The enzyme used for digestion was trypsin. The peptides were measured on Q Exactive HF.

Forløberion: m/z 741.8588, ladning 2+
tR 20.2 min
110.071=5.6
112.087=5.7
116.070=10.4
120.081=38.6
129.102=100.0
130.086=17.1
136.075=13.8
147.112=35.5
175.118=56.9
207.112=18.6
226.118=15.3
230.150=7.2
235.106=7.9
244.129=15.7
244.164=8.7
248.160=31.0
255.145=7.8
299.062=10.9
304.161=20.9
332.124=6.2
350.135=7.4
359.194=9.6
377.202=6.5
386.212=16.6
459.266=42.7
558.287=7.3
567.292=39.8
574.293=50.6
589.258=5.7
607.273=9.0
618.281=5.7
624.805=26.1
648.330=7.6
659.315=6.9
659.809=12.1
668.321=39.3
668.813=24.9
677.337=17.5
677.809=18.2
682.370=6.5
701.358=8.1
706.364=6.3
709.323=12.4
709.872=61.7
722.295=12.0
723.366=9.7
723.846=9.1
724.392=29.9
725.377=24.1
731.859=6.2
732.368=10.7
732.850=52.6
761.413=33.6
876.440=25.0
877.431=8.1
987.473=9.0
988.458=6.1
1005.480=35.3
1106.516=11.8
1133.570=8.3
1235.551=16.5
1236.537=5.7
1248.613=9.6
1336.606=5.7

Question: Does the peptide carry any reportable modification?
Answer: Yes, deamidation on N3.

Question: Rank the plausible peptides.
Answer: FSN[Deamidated]KEDLRDETK
Estimated confidence: 99%

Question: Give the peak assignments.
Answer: 112.087 Imm-R-NH3, 120.081 Imm-F, 129.102 y1-H2O, 130.086 y1-NH3, 147.112 y1, 207.112 a2, 230.150 y2-H2O, 235.106 b2, 244.129 int. N[Deamidated]K, 248.160 y2, 332.124 b3-H2O, 350.135 b3, 359.194 y3-H2O, 377.202 y3, 558.287 y9-H2O^2, 567.292 y9^2, 589.258 b5-H2O, 607.273 b5, 618.281 b10^2, 624.805 y10^2, 648.330 y5, 659.315 y11-H2O^2, 668.321 y11^2, 668.813 b11^2, 722.295 b6, 732.850 prec-H2O^2, 761.413 y6, 876.440 y7, 987.473 y8-H2O, 988.458 y8-NH3, 1005.480 y8, 1106.516 b9, 1133.570 y9, 1235.551 b10, 1248.613 y10, 1336.606 b11

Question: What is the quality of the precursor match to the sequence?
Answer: Error in ppm: +2.2 (calculated m/z 741.8572).

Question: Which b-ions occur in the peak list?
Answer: b2, b3, b5, b6, b9, b10 and b11.